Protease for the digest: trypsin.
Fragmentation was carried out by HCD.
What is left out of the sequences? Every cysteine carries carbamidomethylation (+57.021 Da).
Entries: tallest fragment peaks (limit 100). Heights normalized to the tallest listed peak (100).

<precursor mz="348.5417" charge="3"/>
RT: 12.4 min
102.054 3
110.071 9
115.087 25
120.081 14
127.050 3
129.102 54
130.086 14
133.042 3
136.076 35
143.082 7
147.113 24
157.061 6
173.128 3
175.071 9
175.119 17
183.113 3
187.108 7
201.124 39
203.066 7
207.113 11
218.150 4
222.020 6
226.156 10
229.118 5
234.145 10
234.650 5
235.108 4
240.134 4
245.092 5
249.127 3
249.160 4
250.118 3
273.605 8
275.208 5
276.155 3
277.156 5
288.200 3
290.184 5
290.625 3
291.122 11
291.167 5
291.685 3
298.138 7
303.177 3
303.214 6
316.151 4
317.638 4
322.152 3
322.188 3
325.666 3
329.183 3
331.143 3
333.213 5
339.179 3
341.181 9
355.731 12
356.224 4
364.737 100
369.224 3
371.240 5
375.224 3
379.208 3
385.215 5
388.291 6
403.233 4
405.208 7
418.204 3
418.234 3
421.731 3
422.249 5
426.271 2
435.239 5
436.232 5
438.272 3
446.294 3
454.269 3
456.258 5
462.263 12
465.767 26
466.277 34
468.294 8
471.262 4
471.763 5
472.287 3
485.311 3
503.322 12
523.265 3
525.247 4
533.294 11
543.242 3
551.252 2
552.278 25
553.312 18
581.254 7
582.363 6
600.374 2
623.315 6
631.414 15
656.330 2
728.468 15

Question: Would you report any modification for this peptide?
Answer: No, none.

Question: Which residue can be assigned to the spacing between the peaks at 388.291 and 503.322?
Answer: Difference 115.031, in line with aspartate (D) (residue mass 115.027).

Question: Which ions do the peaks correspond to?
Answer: y1 = 147.113, y2 = 275.208, y3 = 388.291, y4 = 503.322, y5 = 631.414, y6 = 728.468, y6(2+) = 364.737, y7(2+) = 422.249, y8(2+) = 465.767, b2 = 201.124, b3 = 316.151, b6 = 656.330, y1-18 = 129.102, y1-17 = 130.086, y4-18 = 485.311, y6-18(2+) = 355.731, y6-17(2+) = 356.224, b2-18 = 183.113, b3-18 = 298.138, a2 = 173.128, int DPK = 341.181, int PKDL = 454.269, int PKDLK = 582.363

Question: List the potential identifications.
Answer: ISDPKDLKK
P(correct): 0.99
Runners-up: none close

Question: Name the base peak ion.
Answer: The peak at m/z 364.737 is the ion y6(2+), which here means the last 6 residues (PKDLKK), charge 2+.

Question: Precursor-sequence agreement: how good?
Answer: Compared with the calculated m/z (348.5414), the error amounts to +1.0 ppm.

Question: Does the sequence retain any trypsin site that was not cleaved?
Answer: Uncut after K5 and K8; total 2.